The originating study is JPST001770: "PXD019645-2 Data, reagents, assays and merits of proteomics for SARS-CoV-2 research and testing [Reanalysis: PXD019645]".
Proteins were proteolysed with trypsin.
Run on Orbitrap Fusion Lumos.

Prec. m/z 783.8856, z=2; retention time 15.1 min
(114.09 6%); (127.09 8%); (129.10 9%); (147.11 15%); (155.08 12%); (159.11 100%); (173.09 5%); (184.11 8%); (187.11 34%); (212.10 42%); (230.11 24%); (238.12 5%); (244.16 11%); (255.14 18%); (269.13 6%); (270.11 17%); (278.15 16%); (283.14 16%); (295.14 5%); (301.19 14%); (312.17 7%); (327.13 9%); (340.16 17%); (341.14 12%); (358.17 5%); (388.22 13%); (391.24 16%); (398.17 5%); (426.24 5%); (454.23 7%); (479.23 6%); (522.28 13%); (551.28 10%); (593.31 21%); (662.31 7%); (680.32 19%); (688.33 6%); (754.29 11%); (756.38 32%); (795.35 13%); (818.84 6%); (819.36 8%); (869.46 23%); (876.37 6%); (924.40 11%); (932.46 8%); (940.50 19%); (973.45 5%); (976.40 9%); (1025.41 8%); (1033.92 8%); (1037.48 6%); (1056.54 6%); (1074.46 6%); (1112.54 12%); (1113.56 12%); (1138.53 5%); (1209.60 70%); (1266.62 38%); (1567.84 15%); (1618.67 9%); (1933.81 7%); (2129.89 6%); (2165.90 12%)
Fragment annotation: 147.11 = y1, 278.15 = y2, 391.24 = y3, 522.28 = y4, 593.31 = y5, 756.38 = y6, 869.46 = y7, 940.50 = y8, 1112.54 = y10, 1209.60 = y11, 1266.62 = y12, 230.11 = b3, 358.17 = b5, 129.10 = y1-H2O, 212.10 = b3-H2O, 283.14 = b4-H2O, 340.16 = b5-H2O, 127.09 = GP-CO internal, 155.08 = GP internal, 173.09 = TA internal, 270.11 = PGD internal, 327.13 = GPGD internal, 341.14 = PGDA internal, 454.23 = PGDAL internal, 479.23 = LYAM internal
ID: AGTAGPGDALYAMLMK
Match probability: 0.99
Not ruled out: n/a
Molecular formula: C68H111N17O21S2
Precursor error: -1.0 ppm
Backbone bonds with an ion: 12 of 15
Residues whose order the peaks leave open: A1-T3, G7-D8